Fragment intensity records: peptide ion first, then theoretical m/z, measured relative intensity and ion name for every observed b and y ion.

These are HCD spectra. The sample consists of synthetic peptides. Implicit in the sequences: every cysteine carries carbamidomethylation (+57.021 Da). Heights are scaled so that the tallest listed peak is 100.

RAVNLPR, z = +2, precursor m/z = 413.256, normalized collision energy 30
peak_mz 175.119 I 95 ion y1
peak_mz 272.172 I 34 ion y2
peak_mz 385.256 I 12 ion y3
peak_mz 441.257 I 54 ion b4
peak_mz 499.299 I 10 ion y4
peak_mz 554.341 I 75 ion b5
peak_mz 598.367 I 37 ion y5
peak_mz 651.394 I 24 ion b6
peak_mz 669.404 I 100 ion y6

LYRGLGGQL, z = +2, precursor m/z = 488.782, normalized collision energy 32
peak_mz 132.102 I 57 ion y1
peak_mz 260.160 I 6 ion y2
peak_mz 277.155 I 5 ion b2
peak_mz 423.235 I 5 ion b8^2+
peak_mz 433.256 I 19 ion b3
peak_mz 490.277 I 11 ion b4
peak_mz 603.361 I 50 ion b5
peak_mz 660.383 I 49 ion b6
peak_mz 700.410 I 19 ion y7
peak_mz 717.404 I 100 ion b7
peak_mz 845.463 I 84 ion b8
peak_mz 863.473 I 19 ion y8

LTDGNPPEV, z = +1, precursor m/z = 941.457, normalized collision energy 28
peak_mz 344.182 I 4 ion y3
peak_mz 441.234 I 100 ion y4
peak_mz 501.230 I 3 ion b5
peak_mz 555.277 I 2 ion y5
peak_mz 598.283 I 4 ion b6
peak_mz 824.378 I 2 ion b8

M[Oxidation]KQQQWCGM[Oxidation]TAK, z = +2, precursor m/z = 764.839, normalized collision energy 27
peak_mz 147.113 I 19 ion y1
peak_mz 218.150 I 21 ion y2
peak_mz 276.138 I 100 ion b2
peak_mz 319.198 I 30 ion y3
peak_mz 404.196 I 67 ion b3
peak_mz 523.254 I 44 ion y5
peak_mz 532.255 I 25 ion b4
peak_mz 627.274 I 14 ion y10^2+
peak_mz 660.313 I 28 ion b5
peak_mz 683.285 I 77 ion y6
peak_mz 691.321 I 35 ion y11^2+
peak_mz 846.393 I 16 ion b6
peak_mz 869.364 I 76 ion y7
peak_mz 997.423 I 45 ion y8
peak_mz 1006.423 I 22 ion b7
peak_mz 1125.482 I 85 ion y9
peak_mz 1210.480 I 10 ion b9
peak_mz 1253.540 I 87 ion y10
peak_mz 1382.565 I 14 ion b11

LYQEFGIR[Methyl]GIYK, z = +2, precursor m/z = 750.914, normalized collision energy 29
peak_mz 147.113 I 19 ion y1
peak_mz 277.155 I 34 ion b2
peak_mz 310.176 I 43 ion y2
peak_mz 405.213 I 26 ion b3
peak_mz 480.282 I 12 ion y4
peak_mz 534.256 I 24 ion b4
peak_mz 539.788 I 6 ion b9^2+
peak_mz 548.811 I 3 ion y9^2+
peak_mz 612.840 I 100 ion y10^2+
peak_mz 650.398 I 15 ion y5
peak_mz 694.372 I 94 ion y11^2+
peak_mz 738.346 I 3 ion b6
peak_mz 763.482 I 12 ion y6
peak_mz 820.504 I 57 ion y7
peak_mz 967.572 I 68 ion y8
peak_mz 1021.547 I 10 ion b8
peak_mz 1078.568 I 16 ion b9
peak_mz 1096.615 I 81 ion y9
peak_mz 1191.652 I 59 ion b10
peak_mz 1224.674 I 57 ion y10
peak_mz 1354.715 I 27 ion b11

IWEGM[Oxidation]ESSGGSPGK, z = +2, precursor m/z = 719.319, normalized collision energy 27
peak_mz 147.113 I 3 ion y1
peak_mz 204.134 I 4 ion y2
peak_mz 300.171 I 88 ion b2
peak_mz 301.187 I 51 ion y3
peak_mz 388.219 I 7 ion y4
peak_mz 429.213 I 17 ion b3
peak_mz 445.241 I 4 ion y5
peak_mz 476.706 I 1 ion y10^2+
peak_mz 486.235 I 3 ion b4
peak_mz 502.262 I 11 ion y6
peak_mz 569.738 I 5 ion y12^2+
peak_mz 589.294 I 13 ion y7
peak_mz 633.270 I 3 ion b5
peak_mz 662.777 I 51 ion y13^2+
peak_mz 676.326 I 20 ion y8
peak_mz 762.313 I 3 ion b6
peak_mz 805.369 I 17 ion y9
peak_mz 849.345 I 2 ion b7
peak_mz 952.404 I 9 ion y10
peak_mz 1009.425 I 61 ion y11
peak_mz 1050.420 I 1 ion b10
peak_mz 1137.452 I 5 ion b11
peak_mz 1138.468 I 100 ion y12
peak_mz 1324.547 I 5 ion y13

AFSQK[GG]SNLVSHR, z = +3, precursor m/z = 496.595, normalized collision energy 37
peak_mz 175.119 I 48 ion y1
peak_mz 219.113 I 21 ion b2
peak_mz 312.178 I 17 ion y2
peak_mz 399.210 I 100 ion y3
peak_mz 498.278 I 85 ion y4
peak_mz 611.362 I 28 ion y5
peak_mz 635.337 I 6 ion y10^2+
peak_mz 725.405 I 22 ion y6
peak_mz 812.437 I 55 ion y7
peak_mz 1054.575 I 23 ion y8

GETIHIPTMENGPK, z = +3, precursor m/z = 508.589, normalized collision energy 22
peak_mz 187.071 I 28 ion b2
peak_mz 288.119 I 3 ion b3
peak_mz 338.160 I 4 ion y6^2+
peak_mz 374.703 I 3 ion b7^2+
peak_mz 415.230 I 3 ion y4
peak_mz 425.227 I 3 ion b8^2+
peak_mz 437.210 I 27 ion y8^2+
peak_mz 493.752 I 3 ion y9^2+
peak_mz 538.262 I 5 ion b5
peak_mz 544.273 I 9 ion y5
peak_mz 562.282 I 14 ion y10^2+
peak_mz 618.824 I 11 ion y11^2+
peak_mz 651.346 I 8 ion b6
peak_mz 669.348 I 100 ion y12^2+
peak_mz 675.313 I 14 ion y6
peak_mz 776.361 I 7 ion y7
peak_mz 849.446 I 3 ion b8
peak_mz 873.413 I 24 ion y8
peak_mz 986.498 I 3 ion y9

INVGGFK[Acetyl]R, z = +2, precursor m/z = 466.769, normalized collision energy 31
peak_mz 175.119 I 8 ion y1
peak_mz 228.134 I 52 ion b2
peak_mz 327.203 I 3 ion b3
peak_mz 345.224 I 3 ion y2
peak_mz 353.206 I 2 ion y6^2+
peak_mz 492.293 I 4 ion y3
peak_mz 549.314 I 22 ion y4
peak_mz 606.336 I 100 ion y5
peak_mz 705.404 I 67 ion y6
peak_mz 819.447 I 39 ion y7